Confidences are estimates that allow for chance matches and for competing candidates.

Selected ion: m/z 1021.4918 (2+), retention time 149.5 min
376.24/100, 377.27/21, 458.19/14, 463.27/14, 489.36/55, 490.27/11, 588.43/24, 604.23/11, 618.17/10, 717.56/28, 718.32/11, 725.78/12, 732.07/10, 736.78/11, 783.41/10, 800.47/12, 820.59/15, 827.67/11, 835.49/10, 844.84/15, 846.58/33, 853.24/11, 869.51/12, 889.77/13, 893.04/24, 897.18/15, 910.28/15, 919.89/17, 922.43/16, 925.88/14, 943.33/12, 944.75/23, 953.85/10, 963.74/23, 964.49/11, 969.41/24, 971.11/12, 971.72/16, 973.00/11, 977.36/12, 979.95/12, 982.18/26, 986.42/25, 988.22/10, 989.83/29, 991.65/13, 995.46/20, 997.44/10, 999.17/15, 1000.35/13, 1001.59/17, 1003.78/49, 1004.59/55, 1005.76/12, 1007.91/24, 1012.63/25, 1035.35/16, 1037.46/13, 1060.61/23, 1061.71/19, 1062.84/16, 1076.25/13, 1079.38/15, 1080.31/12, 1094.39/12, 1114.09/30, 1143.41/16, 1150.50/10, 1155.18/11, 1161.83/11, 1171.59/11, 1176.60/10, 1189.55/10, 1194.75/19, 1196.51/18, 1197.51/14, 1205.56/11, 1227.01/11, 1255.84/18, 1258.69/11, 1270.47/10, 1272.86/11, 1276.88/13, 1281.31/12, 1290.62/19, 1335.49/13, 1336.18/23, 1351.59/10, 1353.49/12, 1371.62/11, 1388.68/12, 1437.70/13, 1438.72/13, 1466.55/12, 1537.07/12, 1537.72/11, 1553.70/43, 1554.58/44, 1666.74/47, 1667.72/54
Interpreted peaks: 376.24 y1+; 489.36 y2+; 588.43 y3+; 717.56 y4+; 846.58 y5+; 1060.61 y7+; 1189.55 y8+; 1290.62 y9+; 1437.70 y10+; 1667.72 y12+; 853.24 b7+; 1196.51 b10+; 1553.70 b13+; 1666.74 b14+; 458.19 b4-H2O+; 1079.38 b9-H2O+; 1012.63 p-H2O++; 377.27 y1+ isotope; 490.27 y2+ isotope; 1061.71 y7+ isotope; 1080.31 b9-H2O+ isotope; 1197.51 b10+ isotope; 1438.72 y10+ isotope; 1554.58 b13+ isotope
Proposed sequence: [+42.0106]-MNSTEFTEDVEEVLK[+229.1629]
Assignment confidence: near certain
Next best: n/a
Chemical formula: C85[13C]4H141N18[15N]O33S; Share of listed intensity explained: 36%; Backbone bonds with an ion: 10 of 14; Protein: BEN domain-containing protein 3 (BEND3, Q5T5X7); Taxon: Homo sapiens; Observed mass: 2040.969 Da; Residues whose order the peaks leave open: M1-S3, T4-E5, D9-V10

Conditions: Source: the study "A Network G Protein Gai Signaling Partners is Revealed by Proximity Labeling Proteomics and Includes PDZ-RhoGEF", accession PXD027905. The sample was sourced from Homo sapiens. Digestion: trypsin. Fragmentation was carried out by CID, with Orbitrap Fusion as the instrument. Expect fragment mass errors of up to 0.5 m/z.